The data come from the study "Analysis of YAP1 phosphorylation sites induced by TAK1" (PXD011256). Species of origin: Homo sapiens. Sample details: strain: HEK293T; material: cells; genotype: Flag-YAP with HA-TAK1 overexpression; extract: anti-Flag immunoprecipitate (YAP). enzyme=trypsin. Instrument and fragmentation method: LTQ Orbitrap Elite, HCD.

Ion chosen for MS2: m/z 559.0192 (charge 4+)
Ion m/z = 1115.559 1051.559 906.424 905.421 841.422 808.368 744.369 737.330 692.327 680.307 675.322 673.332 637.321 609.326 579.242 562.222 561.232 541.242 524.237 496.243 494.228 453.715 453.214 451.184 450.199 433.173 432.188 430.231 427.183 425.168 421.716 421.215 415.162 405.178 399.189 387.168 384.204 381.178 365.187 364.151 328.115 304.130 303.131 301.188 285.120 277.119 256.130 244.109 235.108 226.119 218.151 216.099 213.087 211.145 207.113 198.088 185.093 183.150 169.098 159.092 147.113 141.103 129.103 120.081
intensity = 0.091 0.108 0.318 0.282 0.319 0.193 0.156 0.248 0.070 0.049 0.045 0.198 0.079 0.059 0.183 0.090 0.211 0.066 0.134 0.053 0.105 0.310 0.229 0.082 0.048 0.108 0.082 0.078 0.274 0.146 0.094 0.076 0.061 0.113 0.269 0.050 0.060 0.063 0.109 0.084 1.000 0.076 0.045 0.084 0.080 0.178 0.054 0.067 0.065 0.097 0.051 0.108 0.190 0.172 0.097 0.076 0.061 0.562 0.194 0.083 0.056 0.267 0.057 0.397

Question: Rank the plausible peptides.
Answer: QSSFEIPDDVPLPAGWEM(ox)AK 0.99

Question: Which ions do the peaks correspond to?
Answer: 328.115 (internal PDD) | 120.081 (imm. F) | 841.422 (y8-CH4SO+) | 906.424 (y8+ 13C) | 905.421 (y8+) | 427.183 (internal PDDV) | 737.330 (y6+) | 453.214 (y8++) | 561.232 (b5-H2O+) | 673.332 (y6-CH4SO+) | 808.368 (y7+) | 579.242 (b5+) | 744.369 (y7-CH4SO+) | 524.237 (internal PDDVP) | 365.187 (y3+) | 433.173 (b4-NH3+) | 1051.559 (y10-CH4SO+) | 216.099 (b2+) | 494.228 (y4+) | 226.119 (internal PAG) | 1115.559 (y10+) | 301.188 (y3-CH4SO+) | 364.151 (internal SFE) | 159.092 (imm. W) | 451.184 (internal SSFE) | 432.188 (b4-H2O+) | 285.120 (b3-H2O+) | 637.321 (internal PDDVPL) | 430.231 (y4-CH4SO+) | 198.088 (b2-H2O+) | 421.215 (y8-CH4SO++) | 692.327 (b6+) | 541.242 (internal PAGWE) | 129.103 (y1-H2O+) | 147.113 (y1+) | 218.151 (y2+) | 680.307 (y5+) | 450.199 (b4+) | 303.131 (b3+)

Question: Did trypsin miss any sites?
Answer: No, none.

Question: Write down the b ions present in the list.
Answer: b2, b3, b4, b5 and b6.